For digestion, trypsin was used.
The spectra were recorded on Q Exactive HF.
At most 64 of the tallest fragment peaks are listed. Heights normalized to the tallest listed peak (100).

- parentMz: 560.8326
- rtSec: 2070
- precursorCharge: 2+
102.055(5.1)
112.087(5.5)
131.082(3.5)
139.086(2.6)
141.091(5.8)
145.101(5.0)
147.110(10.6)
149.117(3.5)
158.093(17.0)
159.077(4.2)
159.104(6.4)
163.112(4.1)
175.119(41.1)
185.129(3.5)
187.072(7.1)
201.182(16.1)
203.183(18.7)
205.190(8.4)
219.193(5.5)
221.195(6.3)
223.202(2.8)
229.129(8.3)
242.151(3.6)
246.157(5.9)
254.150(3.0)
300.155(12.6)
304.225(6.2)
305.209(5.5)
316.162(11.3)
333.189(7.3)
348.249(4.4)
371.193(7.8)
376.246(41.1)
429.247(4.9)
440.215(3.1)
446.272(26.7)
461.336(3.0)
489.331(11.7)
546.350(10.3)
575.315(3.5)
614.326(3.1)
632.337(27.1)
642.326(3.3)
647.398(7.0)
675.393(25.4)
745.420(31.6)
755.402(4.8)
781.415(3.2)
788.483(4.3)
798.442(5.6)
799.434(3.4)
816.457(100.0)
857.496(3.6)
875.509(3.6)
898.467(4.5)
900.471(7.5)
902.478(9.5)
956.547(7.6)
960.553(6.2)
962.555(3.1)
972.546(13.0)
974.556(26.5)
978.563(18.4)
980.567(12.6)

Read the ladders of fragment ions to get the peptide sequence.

Precursor m/z 560.8326, charge 2+, neutral mass 1119.651 Da.

y-ion ladder, read starting at the C-terminus, from H2O plus a proton (19.018):
y1 175.119: +156.101 = R
y2 246.157: +71.038 = A
y3 333.189: +87.032 = S
y4 446.272: +113.083 = L/I
y5 575.315: +129.043 = E
y6 632.337: +57.022 = G
y7 745.420: +113.083 = L/I
MH+ minus the last y ion: 375.24 = A with the terminal +304.21

b series, N-terminal end first, starting from the mass of a proton (1.007):
b1 376.246: +375.239 = A with the terminal +304.21
b2 489.331: +113.085 = L/I
b3 546.350: +57.019 = G
b4 675.393: +129.043 = E
b5 788.483: +113.090 = L/I
b6 875.509: +87.026 = S
Beyond the last b ion, up to the whole peptide (MH+, less water): 227.14 = perhaps A + R, or L/I + N, or Q + V (order unknown)

Match: (+304.21)-ALGELSAR, calculated mass 1119.655 Da. Note that the steps do not separate L from I.

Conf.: 0.99
Matched peaks: 376.246 (b1), 175.119 (y1), 745.420 (y7), 632.337 (y6), 446.272 (y4), 675.393 (b4), 158.093 (y1-17), 300.155 (int. LGE), 489.331 (b2), 316.162 (y3-17), 546.350 (b3), 229.129 (y2-17), 333.189 (y3), 187.072 (int. GE), 246.157 (y2), 112.087 (imm R-17), 102.055 (imm E), 429.247 (y4-17), 788.483 (b5), 159.077 (int. SA), 875.509 (b6), 857.496 (b6-18), 575.315 (y5), 131.082 (int. SA-28), 614.326 (y6-18), 461.336 (a2)